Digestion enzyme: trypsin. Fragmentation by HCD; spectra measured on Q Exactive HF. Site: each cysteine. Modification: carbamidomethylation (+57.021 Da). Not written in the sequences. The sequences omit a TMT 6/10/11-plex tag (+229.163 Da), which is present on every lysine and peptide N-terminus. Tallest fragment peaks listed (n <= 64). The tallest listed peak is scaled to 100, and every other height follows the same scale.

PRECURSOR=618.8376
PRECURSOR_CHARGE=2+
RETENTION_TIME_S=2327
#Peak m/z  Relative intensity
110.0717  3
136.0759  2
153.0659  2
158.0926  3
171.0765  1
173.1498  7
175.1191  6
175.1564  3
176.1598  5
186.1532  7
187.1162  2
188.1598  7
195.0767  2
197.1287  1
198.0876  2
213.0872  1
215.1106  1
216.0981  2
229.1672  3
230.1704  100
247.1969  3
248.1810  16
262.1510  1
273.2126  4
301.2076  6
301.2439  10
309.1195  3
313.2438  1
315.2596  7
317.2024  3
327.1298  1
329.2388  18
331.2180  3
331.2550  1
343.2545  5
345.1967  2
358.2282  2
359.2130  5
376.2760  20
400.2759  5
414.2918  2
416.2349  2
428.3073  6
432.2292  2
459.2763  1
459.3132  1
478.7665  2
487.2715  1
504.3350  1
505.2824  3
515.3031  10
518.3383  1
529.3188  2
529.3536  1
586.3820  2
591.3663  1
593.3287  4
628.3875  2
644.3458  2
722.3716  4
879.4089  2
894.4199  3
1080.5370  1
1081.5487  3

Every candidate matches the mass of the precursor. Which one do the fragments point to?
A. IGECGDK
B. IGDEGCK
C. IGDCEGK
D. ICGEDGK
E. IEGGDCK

Answer: B
Matched b and y ions by option: 5 for A, 8 for B, 6 for C, 3 for D and 4 for E.

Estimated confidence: fairly high, 95%
Interpreted peaks: y1 at 376.2760, y3 at 593.3287, y4 at 722.3716, y6 at 894.4199, b1 at 343.2545, b2 at 400.2759, b3 at 515.3031, b4 at 644.3458, a1 at 315.2596, tag ion at 230.1704